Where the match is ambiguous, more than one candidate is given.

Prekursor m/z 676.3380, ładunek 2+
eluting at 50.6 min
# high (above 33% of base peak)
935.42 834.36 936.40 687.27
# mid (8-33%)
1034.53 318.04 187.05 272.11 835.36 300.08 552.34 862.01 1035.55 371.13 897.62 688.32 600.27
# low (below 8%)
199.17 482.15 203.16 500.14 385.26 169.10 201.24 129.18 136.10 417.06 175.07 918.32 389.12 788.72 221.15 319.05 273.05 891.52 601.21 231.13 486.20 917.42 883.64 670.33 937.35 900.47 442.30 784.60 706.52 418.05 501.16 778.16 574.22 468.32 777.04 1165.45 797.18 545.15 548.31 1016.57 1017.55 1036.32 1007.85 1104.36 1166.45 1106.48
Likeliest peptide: EGMVTFSNTLPR
Certainty: 0.99
Mods: none
Chemical formula: C58H94N16O19S
Theoretical neutral mass: 1350.6602 Da
Precursor error: +0.9 ppm
Explained intensity: 74%
Bond coverage: 10 of 11
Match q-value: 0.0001
Fragment ions: [(169.10, "b2-H2O"), (175.07, "y1"), (187.05, "b2"), (272.11, "y2"), (300.08, "b3-H2O"), (318.04, "b3"), (385.26, "y3"), (389.12, "a4"), (417.06, "b4"), (486.20, "y4"), (500.14, "b5-H2O"), (600.27, "y5"), (601.21, "y5 M+1"), (670.33, "y6-NH3"), (687.27, "y6"), (688.32, "y6 M+1"), (834.36, "y7"), (835.36, "y7 M+1"), (917.42, "y8-H2O"), (918.32, "y8-NH3"), (935.42, "y8"), (936.40, "y8 M+1"), (1016.57, "y9-H2O"), (1034.53, "y9"), (1035.55, "y9 M+1"), (1165.45, "y10"), (1166.45, "y10 M+1")]

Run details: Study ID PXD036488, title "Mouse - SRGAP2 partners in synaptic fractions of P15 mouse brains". The analysed material came from Mus musculus. The proteins were cleaved with trypsin. The instrument was Orbitrap Fusion, and the fragmentation method was HCD. Fragment tolerance: 0.5 m/z.